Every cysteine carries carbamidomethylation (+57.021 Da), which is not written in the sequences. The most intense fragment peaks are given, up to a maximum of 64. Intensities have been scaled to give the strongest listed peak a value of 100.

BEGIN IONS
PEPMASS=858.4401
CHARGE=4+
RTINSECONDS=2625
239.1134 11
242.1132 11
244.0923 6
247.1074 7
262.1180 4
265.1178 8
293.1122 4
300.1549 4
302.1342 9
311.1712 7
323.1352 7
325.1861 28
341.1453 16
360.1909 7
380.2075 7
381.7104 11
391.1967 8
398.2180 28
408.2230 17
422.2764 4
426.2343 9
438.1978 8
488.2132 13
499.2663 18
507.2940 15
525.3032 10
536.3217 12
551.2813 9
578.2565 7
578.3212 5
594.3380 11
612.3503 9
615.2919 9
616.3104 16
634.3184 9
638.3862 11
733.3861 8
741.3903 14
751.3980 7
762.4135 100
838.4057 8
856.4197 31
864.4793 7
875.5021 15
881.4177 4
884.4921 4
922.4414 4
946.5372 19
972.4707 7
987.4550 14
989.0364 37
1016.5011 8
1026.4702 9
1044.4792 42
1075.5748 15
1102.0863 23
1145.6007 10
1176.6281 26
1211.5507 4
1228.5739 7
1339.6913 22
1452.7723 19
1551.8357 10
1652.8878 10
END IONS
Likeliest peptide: FLHTLEDMGPSPEPNLTVLYTEALPENFKK (confidence 0.99)
Elemental formula: C157H240N36O48S
Monoisotopic mass: 3429.7166 Da
Mass error: +4.3 ppm
Intensity explained: 84%
Backbone bonds with an ion: 21 of 29
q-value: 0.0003
Residues whose order the peaks leave open: F1-H3, P12-E13, P14-L16, P25-E26, F28-K30
Identified fragments: HT internal = 239.1134; GPS internal = 242.1132; EN internal = 244.0923; YT-18 internal = 247.1074; NF internal = 262.1180; YT internal = 265.1178; TEA internal = 302.1342; EPN-18 internal = 323.1352; PNL internal = 325.1861; EPN internal = 341.1453; b3-18 = 380.2075; y6^2+ = 381.7104; b3 = 398.2180; y3 = 422.2764; PNLT internal = 426.2343; PEPN internal = 438.1978; PENF internal = 488.2132; b4 = 499.2663; PNLTV internal = 525.3032; y4 = 536.3217; PEPNL internal = 551.2813; b5-18 = 594.3380; b5 = 612.3503; PENFK internal = 616.3104; PNLTVL internal = 638.3862; b6 = 741.3903; y6 = 762.4135; b7-18 = 838.4057; b7 = 856.4197; y7 = 875.5021; b16-17^2+ = 881.4177; y8 = 946.5372; b8 = 987.4550; y17^2+ = 989.0364; b9-18 = 1026.4702; b9 = 1044.4792; y9 = 1075.5748; y19^2+ = 1102.0863; y20^2+ = 1145.6007; y10 = 1176.6281; b11 = 1228.5739; y11 = 1339.6913; y12 = 1452.7723; y13 = 1551.8357; y14 = 1652.8878

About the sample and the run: The protease used was trypsin. The instrument was Q Exactive, and the fragmentation method was HCD.